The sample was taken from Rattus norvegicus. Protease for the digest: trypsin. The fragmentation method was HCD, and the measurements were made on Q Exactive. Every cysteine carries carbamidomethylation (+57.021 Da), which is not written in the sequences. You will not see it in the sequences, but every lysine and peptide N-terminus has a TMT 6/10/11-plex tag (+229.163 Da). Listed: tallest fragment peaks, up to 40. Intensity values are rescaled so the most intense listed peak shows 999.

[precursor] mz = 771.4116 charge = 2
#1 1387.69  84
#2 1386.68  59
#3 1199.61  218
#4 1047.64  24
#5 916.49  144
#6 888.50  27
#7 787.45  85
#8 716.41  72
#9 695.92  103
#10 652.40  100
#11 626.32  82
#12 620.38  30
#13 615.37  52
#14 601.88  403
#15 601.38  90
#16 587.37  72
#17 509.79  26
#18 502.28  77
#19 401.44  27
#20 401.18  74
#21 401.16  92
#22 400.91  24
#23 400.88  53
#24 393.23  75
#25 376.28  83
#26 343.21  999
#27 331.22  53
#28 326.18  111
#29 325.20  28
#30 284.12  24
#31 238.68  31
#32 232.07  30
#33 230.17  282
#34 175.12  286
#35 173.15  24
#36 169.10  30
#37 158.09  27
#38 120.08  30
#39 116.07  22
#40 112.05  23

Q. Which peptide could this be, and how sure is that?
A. TGNLTAEPADPAR - firm, 99%

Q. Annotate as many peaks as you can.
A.
158.09  y1-17
169.10  internal-PA
175.12  y1
230.17  tag ion
284.12  internal-PAD
325.20  y3-18
326.18  y3-17
331.22  b1
343.21  y3
502.28  b3
587.37  a4
615.37  b4
626.32  y6
716.41  b5
787.45  b6
888.50  a7
916.49  b7
1199.61  b10

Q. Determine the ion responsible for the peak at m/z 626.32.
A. The peak at m/z 626.32 is assigned to y6, which represents the last 6 residues (PADPAR), charge 1+.

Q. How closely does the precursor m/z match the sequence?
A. The expected m/z is 771.4097, making the error +2.5 ppm.

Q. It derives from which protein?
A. Codanin 1 (Cdan1, A0ABK0LK58), residues 316 to 328.

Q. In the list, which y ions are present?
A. y1, y3 and y6.